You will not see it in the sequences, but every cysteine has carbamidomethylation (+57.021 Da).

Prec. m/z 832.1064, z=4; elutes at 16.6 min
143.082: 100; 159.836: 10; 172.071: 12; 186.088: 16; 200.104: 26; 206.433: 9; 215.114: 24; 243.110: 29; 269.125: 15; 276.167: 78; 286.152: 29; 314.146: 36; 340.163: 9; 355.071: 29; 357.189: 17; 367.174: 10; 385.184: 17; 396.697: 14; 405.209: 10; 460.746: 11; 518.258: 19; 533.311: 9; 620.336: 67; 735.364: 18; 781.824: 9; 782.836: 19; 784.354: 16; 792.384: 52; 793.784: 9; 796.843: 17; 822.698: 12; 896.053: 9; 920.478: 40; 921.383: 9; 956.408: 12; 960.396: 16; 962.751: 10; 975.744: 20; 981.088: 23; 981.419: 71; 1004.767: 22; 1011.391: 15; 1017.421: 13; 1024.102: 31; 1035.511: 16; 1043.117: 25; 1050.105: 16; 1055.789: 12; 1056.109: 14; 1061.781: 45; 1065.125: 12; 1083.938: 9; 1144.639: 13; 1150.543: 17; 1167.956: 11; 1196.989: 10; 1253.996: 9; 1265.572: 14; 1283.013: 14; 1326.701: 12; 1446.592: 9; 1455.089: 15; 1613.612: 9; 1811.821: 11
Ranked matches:
#1 AAGGGAGSSEDDAQSRRDEQDDDDKGDSKETR	99%
Elemental formula: C125H201N45O62
Matched intensity: 65%
Bonds covered: 16 of 31
Species: Homo sapiens
Residues whose order the peaks leave open: G7-D11, A13-D21, T31-R32
What each peak is:
143.082  b2
172.071  internal GGG
186.088  internal AGG
200.104  b3
243.110  internal AGGG
276.167  y2
286.152  a5
314.146  b5
357.189  a6
367.174  b6-H2O
385.184  b6
396.697  y7++
405.209  y3
460.746  y8++
518.258  y9++
533.311  y4
620.336  y5
735.364  y6
784.354  y20+++
792.384  y7
822.698  y21+++
920.478  y8
981.088  y26+++
981.419  y26+++ iso1
1004.767  y27+++
1017.421  b30+++
1035.511  y9
1061.781  y30+++
1150.543  y10
1265.572  y11

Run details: Taxonomy: Homo sapiens. Conditions of this sample: clinical group: histologically normal; time: fetal; material: liver; extract: basic reversed-phase peptide fractionation; method: basic reversed-phase fractionation, LTQ Orbitrap Elite; fraction: 16. Proteolysis: trypsin. Fragmented by HCD.